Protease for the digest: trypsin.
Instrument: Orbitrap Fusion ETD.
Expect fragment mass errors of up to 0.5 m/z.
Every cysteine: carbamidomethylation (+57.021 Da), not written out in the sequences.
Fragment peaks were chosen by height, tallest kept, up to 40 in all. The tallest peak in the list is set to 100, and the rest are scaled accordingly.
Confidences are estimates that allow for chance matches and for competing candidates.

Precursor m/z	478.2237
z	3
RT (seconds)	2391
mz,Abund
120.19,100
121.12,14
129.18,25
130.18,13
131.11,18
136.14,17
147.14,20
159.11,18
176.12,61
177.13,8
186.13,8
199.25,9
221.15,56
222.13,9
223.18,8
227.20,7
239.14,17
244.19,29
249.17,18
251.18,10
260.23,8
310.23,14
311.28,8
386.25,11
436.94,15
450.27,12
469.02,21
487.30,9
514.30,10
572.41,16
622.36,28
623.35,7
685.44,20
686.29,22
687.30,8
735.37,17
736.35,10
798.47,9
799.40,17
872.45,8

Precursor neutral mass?
The neutral mass is 1431.649 Da, from (m/z − 1.00728) × 3.

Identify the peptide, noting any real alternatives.
FTFTHLGDGM[+15.9949]YK, 0.99

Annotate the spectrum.
120.19: immonium F; 221.15: a2; 129.18: y1-H2O; 686.29: y6; 469.02: y8^2+; 147.14: y1; 249.17: b2; 136.14: immonium Y; 799.40: y7; 310.23: y2; 514.30: y4; 687.30: y6 isotope

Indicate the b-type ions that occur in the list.
b2.

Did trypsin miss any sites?
Zero missed sites.